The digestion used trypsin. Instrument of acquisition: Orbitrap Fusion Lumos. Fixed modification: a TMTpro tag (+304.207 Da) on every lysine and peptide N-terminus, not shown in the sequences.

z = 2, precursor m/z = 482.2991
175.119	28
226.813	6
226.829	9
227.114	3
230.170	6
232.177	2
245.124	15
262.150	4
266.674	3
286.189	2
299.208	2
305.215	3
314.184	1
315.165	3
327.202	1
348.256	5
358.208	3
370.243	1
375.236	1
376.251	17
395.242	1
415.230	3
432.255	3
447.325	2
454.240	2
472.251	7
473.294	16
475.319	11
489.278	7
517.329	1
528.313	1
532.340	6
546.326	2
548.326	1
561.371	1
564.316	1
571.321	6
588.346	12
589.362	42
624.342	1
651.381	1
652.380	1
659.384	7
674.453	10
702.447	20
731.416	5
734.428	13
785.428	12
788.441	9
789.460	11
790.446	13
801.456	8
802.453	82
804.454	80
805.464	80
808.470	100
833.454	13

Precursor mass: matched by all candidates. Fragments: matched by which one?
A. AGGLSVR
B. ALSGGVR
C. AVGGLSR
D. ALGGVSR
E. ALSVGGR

Candidate C.

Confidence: 99%
Fragment assignments: 175.119 (y1), 262.150 (y2), 375.236 (y3), 432.255 (y4), 489.278 (y5), 588.346 (y6), 376.251 (b1), 475.319 (b2), 532.340 (b3), 589.362 (b4), 702.447 (b5), 245.124 (y2-NH3), 358.208 (y3-NH3), 415.230 (y4-NH3), 472.251 (y5-NH3), 571.321 (y6-NH3), 348.256 (a1), 447.325 (a2), 561.371 (a4), 674.453 (a5), 473.294 (p-H2O++), 315.165 (internal GGLS), 327.202 (internal VGGL), 305.215 (cleaved tag)